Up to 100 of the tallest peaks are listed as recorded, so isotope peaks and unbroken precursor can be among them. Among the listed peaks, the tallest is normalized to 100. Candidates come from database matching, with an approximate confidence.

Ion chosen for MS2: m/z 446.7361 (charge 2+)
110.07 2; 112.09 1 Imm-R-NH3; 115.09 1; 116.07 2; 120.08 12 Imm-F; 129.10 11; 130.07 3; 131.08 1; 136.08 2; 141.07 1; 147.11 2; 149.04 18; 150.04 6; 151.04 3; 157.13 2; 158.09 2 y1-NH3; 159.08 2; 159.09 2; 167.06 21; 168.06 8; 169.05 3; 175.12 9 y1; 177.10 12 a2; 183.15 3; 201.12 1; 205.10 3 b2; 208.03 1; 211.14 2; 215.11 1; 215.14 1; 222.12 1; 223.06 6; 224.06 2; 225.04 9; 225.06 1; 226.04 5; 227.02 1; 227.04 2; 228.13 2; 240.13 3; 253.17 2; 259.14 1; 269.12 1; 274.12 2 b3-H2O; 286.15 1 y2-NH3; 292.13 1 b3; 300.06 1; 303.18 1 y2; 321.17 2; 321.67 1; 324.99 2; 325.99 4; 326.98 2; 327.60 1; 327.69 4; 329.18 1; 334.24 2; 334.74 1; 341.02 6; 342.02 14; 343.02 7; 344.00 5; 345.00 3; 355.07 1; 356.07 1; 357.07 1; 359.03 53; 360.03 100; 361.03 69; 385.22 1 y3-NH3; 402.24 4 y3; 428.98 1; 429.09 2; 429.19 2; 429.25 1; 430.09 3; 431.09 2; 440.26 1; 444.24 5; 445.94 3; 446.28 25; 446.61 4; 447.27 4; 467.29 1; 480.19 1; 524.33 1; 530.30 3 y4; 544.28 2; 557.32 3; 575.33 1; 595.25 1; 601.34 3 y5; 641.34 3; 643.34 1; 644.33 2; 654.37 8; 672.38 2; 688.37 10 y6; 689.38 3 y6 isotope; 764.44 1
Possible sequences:
1) GFSAQVQR - 0.90
Theoretical neutral mass: 891.4563 Da; Share of listed intensity explained: 12%; Backbone bonds with an ion: 6 of 7; Neutral mass: 891.458 Da; Residues whose order the peaks leave open: G1-F2

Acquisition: The digest was prepared with trypsin. These are HCD spectra acquired on Q Exactive.